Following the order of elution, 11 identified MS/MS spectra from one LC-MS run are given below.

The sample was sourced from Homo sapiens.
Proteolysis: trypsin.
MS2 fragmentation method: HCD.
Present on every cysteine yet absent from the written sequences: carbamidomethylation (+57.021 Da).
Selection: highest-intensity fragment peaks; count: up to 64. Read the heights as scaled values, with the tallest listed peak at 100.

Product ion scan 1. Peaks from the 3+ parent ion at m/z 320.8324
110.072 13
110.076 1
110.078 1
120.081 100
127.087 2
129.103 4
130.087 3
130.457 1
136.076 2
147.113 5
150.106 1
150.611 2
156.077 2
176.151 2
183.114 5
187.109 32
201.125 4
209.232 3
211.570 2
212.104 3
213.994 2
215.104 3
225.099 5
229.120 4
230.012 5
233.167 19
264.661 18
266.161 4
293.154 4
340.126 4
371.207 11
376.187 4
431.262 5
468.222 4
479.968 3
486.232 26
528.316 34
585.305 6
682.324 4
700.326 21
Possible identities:
1) FLDVN(+0.98)SHK | 0.99
Modifications: deamidation on N5
Bonds covered: 5 of 7
Taxon: Homo sapiens
Marked peaks: imm. F = 120.081, int DV-CO = 187.109, y4 = 486.232, y6 = 700.326, a2 = 233.167, imm. H = 110.072, y3 = 371.207, y5 = 585.305, y1 = 147.113, int SH = 225.099, int N(+0.98)SH = 340.126, y5(2+) = 293.154, int LD = 229.120, y4-H2O = 468.222, y1-H2O = 129.103, y2-H2O = 266.161, b3 = 376.187, int LD-CO = 201.125, y6-H2O = 682.324, y1-NH3 = 130.087, int DV = 215.104

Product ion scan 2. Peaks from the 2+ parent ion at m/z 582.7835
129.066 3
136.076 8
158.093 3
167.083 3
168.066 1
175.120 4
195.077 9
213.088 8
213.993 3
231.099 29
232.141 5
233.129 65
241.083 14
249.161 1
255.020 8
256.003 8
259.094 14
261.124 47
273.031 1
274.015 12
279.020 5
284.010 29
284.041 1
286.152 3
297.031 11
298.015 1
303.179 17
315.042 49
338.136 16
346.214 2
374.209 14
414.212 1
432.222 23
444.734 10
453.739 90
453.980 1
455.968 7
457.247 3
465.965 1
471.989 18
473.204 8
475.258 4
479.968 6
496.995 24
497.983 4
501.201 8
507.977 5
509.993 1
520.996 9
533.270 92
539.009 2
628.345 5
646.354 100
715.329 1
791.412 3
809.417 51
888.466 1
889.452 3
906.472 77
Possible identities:
1) EEPYLTEAGR | 0.99
Modifications: none
Bonds covered: 8 of 9
Taxon: Homo sapiens
Marked peaks: y6 = 646.354, y5 = 533.270, y8(2+) = 453.739, y8 = 906.472, int PY-CO = 233.129, y7 = 809.417, int PY = 261.124, a2 = 231.099, y4 = 432.222, y3 = 303.179, b3-H2O = 338.136, b2-H2O = 241.083, b2 = 259.094, int PYL = 374.209, y8-H2O(2+) = 444.734, imm. Y = 136.076, b4-H2O = 501.201, y2 = 232.141, y6-H2O = 628.345, y1 = 175.120, int PYLT = 475.258, y7-H2O = 791.412, int AG = 129.066, y8-NH3 = 889.452, y3-NH3 = 286.152, y1-NH3 = 158.093, y8-H2O = 888.466, b6-H2O = 715.329, y4-H2O = 414.212

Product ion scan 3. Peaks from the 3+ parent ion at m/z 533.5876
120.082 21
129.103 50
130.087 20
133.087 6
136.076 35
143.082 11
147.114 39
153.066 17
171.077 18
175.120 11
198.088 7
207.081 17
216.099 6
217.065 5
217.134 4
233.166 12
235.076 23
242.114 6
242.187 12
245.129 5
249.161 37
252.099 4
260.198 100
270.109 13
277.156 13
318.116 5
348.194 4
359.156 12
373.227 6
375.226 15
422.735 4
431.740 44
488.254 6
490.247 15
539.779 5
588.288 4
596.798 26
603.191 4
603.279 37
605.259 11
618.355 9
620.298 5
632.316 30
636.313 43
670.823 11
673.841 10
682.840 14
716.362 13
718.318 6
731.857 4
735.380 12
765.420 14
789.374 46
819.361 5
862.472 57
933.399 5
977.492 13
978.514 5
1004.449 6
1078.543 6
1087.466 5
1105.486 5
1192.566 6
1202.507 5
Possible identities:
1) M(+15.99)STANTDPFKDDLK | 0.99
Modifications: oxidation on M1
Bonds covered: 12 of 13
Taxon: Homo sapiens
Marked peaks: y2 = 260.198, y7 = 862.472, y1-H2O = 129.103, y7(2+) = 431.740, y1 = 147.114, int PFKDD = 603.279, y11(2+) = 632.316, y10(2+) = 596.798, b2 = 235.076, imm. F = 120.082, y1-NH3 = 130.087, b2-CH4SO = 171.077, a2 = 207.081, y3 = 375.226, y4 = 490.247, y12(2+) = 682.840, y6 = 765.420, int PFKDDL = 716.362, y8 = 977.492, int KDD = 359.156, y2-H2O = 242.187, y12-H2O(2+) = 673.841, y5 = 618.355, int NT-H2O = 198.088, y9 = 1078.543, int NT = 216.099, int DPFK = 488.254, int PFK = 373.227, b13-NH3(2+) = 718.318, y9(2+) = 539.779, b3-H2O = 318.116, int PF = 245.129, b2-H2O = 217.065, y7-H2O(2+) = 422.735, y10-NH3(2+) = 588.288, int PF-CO = 217.134

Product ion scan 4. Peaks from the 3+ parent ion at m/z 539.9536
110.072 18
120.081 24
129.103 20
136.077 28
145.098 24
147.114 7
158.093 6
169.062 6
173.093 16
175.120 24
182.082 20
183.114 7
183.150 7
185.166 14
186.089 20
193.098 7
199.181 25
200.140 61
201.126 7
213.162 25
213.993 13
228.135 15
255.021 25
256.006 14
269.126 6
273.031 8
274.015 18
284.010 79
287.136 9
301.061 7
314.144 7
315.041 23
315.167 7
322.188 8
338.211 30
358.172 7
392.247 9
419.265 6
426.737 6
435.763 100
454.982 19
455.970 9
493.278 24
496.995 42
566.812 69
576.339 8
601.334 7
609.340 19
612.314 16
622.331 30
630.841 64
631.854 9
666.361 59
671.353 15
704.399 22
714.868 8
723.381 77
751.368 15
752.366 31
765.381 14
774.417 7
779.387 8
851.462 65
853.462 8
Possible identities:
1) ATNAQFDSPEILRR | 0.99
Modifications: none
Bonds covered: 8 of 13
Taxon: Homo sapiens
Marked peaks: y7(2+) = 435.763, y12(2+) = 723.381, y9(2+) = 566.812, y10(2+) = 630.841, y11(2+) = 666.361, y10-NH3(2+) = 622.331, y8(2+) = 493.278, y1 = 175.120, imm. F = 120.081, a2 = 145.098, int NA = 186.089, b2 = 173.093, y6(2+) = 392.247, b3 = 287.136, y12-NH3(2+) = 714.868, b4 = 358.172, y1-NH3 = 158.093, b3-H2O = 269.126

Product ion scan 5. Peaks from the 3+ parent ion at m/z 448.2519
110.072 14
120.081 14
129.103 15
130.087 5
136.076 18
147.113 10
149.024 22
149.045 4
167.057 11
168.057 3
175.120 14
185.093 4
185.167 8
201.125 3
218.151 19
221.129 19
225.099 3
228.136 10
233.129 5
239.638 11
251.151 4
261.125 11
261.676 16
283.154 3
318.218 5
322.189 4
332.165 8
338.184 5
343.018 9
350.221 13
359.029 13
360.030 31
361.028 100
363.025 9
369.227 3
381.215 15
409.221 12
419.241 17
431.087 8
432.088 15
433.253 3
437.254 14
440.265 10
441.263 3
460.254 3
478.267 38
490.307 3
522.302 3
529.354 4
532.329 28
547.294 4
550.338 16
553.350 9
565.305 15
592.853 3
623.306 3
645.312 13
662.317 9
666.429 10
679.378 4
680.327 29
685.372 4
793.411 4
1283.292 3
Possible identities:
1) VIHSILN(+0.98)SPYAK | 0.99
Modifications: deamidation on N7
Bonds covered: 9 of 11
Marked peaks: y4 = 478.267, y6 = 680.327, b5-H2O = 532.329, y2 = 218.151, imm. Y = 136.076, b4-H2O = 419.241, b5 = 550.338, y1-H2O = 129.103, y3 = 381.215, y5 = 565.305, imm. H = 110.072, b4 = 437.254, b3 = 350.221, y4(2+) = 239.638, y1 = 147.113, y6-H2O = 662.317, a2 = 185.167, int IHS = 338.184, y1-NH3 = 130.087, y7 = 793.411, y5-H2O = 547.294, y5(2+) = 283.154, y2-NH3 = 201.125

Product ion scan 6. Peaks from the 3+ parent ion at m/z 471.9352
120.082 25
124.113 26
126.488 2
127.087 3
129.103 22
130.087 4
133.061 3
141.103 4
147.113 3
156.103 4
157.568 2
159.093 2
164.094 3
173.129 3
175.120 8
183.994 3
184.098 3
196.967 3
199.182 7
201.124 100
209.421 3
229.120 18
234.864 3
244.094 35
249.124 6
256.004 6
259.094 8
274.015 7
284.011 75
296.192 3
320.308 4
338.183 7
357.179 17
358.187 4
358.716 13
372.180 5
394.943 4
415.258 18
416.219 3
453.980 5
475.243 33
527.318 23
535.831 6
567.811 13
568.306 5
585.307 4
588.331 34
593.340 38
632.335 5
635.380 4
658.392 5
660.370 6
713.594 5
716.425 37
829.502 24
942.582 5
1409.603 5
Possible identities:
1) DLDQLIKIHYR | 0.99
Modifications: none
Bonds covered: 9 of 10
Taxon: Homo sapiens
Marked peaks: a2 = 201.124, y9(2+) = 593.340, y5 = 716.425, int DQ = 244.094, y4 = 588.331, y3 = 475.243, y6 = 829.502, y8-NH3(2+) = 527.318, y6(2+) = 415.258, b2 = 229.120, int LDQ = 357.179, y5(2+) = 358.716, y1 = 175.120, y2 = 338.183, y8(2+) = 535.831, y7 = 942.582

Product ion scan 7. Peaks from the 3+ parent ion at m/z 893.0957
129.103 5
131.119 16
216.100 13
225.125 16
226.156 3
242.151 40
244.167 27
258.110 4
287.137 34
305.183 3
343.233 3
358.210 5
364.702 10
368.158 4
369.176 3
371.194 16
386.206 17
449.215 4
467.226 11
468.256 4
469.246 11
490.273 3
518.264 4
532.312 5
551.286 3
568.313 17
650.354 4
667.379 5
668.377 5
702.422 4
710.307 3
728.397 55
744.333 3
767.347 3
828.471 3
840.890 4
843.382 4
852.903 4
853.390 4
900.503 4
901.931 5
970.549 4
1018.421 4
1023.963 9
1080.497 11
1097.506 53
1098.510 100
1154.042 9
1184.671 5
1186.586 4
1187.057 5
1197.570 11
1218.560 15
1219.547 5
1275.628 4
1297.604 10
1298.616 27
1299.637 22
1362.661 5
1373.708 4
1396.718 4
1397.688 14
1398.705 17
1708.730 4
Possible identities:
1) LQEFIDEVM(+15.99)GHSSESMLPGSGSVPK | 0.90
Modifications: oxidation on M9
Bonds covered: 10 of 24
Taxon: Homo sapiens
Marked peaks: y8 = 728.397, b2 = 242.151, y2 = 244.167, b2-NH3 = 225.125, b3 = 371.194, y23(2+) = 1218.560, y21(2+) = 1080.497, b11-H2O = 1297.604, y8(2+) = 364.702, b18(2+) = 1023.963, y22(2+) = 1154.042, y14 = 1362.661, y1-H2O = 129.103, y18(2+) = 901.931, y17-H2O(2+) = 843.382, y13 = 1275.628, b4 = 518.264, y2-H2O = 226.156, y3 = 343.233

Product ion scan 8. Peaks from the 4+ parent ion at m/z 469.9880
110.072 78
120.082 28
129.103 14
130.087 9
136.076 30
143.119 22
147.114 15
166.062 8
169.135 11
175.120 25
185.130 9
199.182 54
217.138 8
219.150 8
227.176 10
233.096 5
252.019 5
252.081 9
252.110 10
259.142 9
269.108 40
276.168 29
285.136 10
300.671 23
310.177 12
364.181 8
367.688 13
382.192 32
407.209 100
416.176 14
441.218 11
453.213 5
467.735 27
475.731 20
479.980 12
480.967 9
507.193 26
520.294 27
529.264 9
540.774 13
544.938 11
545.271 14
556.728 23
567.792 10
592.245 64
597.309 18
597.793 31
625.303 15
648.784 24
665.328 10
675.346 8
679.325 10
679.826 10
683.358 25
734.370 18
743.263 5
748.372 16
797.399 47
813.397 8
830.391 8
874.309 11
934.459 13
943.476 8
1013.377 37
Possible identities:
1) LMHFVN(+0.98)SLHNYIMTR | 0.99
Modifications: deamidation on N6
Bonds covered: 13 of 14
Taxon: Homo sapiens
Marked peaks: y3 = 407.209, imm. H = 110.072, y6 = 797.399, int MH = 269.108, b3 = 382.192, b10(2+) = 597.793, imm. Y = 136.076, y2 = 276.168, imm. F = 120.082, y4 = 520.294, y7(2+) = 467.735, y5 = 683.358, y1 = 175.120, y12(2+) = 748.372, y10(2+) = 625.303, int MHF = 416.176, y13(3+)+i = 545.271, b9(2+) = 540.774, y7 = 934.459, y13(3+) = 544.938, int HN = 252.110, b11(2+)+i = 679.826, y9(2+) = 567.792, b11(2+) = 679.325, int HF = 285.136, b4 = 529.264, y2-NH3 = 259.142, b8 = 943.476, b3-H2O = 364.181, b7 = 830.391, a2 = 217.138, int MT = 233.096, int N(+0.98)SLH = 453.213

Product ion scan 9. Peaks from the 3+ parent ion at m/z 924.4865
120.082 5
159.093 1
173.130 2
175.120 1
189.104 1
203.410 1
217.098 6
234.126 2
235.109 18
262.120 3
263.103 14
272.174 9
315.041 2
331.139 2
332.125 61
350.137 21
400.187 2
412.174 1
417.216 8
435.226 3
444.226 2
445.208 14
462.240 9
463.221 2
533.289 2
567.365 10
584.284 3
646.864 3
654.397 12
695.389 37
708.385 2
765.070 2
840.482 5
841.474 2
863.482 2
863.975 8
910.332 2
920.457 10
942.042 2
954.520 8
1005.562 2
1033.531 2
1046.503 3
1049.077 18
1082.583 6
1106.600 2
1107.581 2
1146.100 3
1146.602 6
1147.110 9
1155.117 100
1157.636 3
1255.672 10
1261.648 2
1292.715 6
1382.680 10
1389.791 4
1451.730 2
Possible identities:
1) N(+0.98)FSLPDSGARPPAAPPLQNWSPVVPR | 0.99
Modifications: deamidation on N1
Bonds covered: 16 of 25
Taxon: Homo sapiens
Marked peaks: y22(2+) = 1155.117, b3-H2O = 332.125, y12(2+) = 695.389, b3 = 350.137, y20(2+) = 1049.077, a2 = 235.109, b4-H2O = 445.208, b2 = 263.103, y6 = 654.397, y5 = 567.365, b14 = 1382.680, y2 = 272.174, y22-NH3(2+)+i = 1147.110, y8 = 954.520, y9 = 1082.583, y11 = 1292.715, y22-NH3(2+) = 1146.602, imm. F = 120.082, y7 = 840.482, int PDSGAR = 584.284, b10 = 1046.503, a4 = 435.226, y11(2+) = 646.864, y21(2+) = 1106.600, y19(2+) = 1005.562, b4 = 463.221, y16(2+) = 863.482, y1 = 175.120, imm. W = 159.093

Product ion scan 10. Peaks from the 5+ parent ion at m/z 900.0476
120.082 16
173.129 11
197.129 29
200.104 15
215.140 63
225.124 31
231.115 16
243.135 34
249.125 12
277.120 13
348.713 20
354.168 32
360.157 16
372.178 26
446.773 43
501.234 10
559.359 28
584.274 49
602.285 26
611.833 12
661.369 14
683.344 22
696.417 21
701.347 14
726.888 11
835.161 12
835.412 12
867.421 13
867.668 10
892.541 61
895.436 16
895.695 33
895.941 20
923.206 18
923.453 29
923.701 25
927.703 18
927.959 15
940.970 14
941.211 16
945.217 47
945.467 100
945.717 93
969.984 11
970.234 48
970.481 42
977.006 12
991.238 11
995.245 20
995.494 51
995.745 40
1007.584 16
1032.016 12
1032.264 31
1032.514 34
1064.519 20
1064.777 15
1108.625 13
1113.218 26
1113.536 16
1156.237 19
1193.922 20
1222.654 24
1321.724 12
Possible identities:
1) ELEFTVAQLEGQFHQENAKDTQGQTDVMVNTDPVHGLLTR | 0.90
Modifications: none
Bonds covered: 10 of 39
Taxon: Homo sapiens
Marked peaks: a2 = 215.140, y8 = 892.541, y8(2+) = 446.773, b2 = 243.135, y19-NH3(2+) = 1032.514, b3-H2O = 354.168, b2-H2O = 225.124, y5 = 559.359, b3 = 372.178, b5-H2O = 602.285, y11 = 1222.654, y6 = 696.417, y6(2+) = 348.713, imm. F = 120.082, y12(2+) = 661.369, b6-H2O = 701.347, y10 = 1108.625, y11(2+) = 611.833, y19-H2O(2+) = 1032.016, y18(2+) = 977.006, y12 = 1321.724, y13(2+) = 726.888, b4-H2O = 501.234

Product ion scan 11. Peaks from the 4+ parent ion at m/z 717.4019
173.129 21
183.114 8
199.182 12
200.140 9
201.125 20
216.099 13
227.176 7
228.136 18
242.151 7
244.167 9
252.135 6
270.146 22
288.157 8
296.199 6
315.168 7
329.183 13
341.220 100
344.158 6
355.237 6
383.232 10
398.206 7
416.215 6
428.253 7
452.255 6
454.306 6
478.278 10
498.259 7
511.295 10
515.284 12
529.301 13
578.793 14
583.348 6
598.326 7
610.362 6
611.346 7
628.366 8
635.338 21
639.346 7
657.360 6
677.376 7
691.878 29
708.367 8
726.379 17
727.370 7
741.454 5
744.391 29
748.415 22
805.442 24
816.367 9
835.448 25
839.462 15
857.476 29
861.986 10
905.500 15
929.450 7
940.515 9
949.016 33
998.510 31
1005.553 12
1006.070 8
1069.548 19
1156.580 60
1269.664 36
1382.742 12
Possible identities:
1) LSSIQSQLLSSLNLLLSAYSAQAHPPK | 0.98
Modifications: none
Bonds covered: 20 of 26
Taxon: Homo sapiens
Marked peaks: y3 = 341.220, y11 = 1156.580, y12 = 1269.664, y18(2+) = 949.016, y9 = 998.510, b8 = 857.476, y13(2+) = 691.878, b7 = 744.391, y8 = 835.448, y15(2+) = 805.442, y7 = 748.415, b3-H2O = 270.146, a2 = 173.129, y12(2+) = 635.338, b2 = 201.125, y10 = 1069.548, int LN = 228.136, b7-H2O = 726.379, b8-H2O = 839.462, y17(2+) = 905.500, y11(2+) = 578.793, int SIQ = 329.183, int QS = 216.099, b5 = 529.301, y19(2+) = 1005.553, int LL-CO = 199.182, y13 = 1382.742, b4-H2O = 383.232, y4 = 478.278, b5-H2O = 511.295, y16(2+) = 861.986, int LN-CO = 200.140, y2 = 244.167, b2-H2O = 183.114, b3 = 288.157, int SLNL = 428.253, int LL = 227.176, int IQ = 242.151, b7-NH3 = 727.370, b6-H2O = 598.326, int SLN = 315.168, y6 = 677.376, int LNLL = 454.306, int QLL = 355.237, int QSQ = 344.158, int SSIQ = 416.215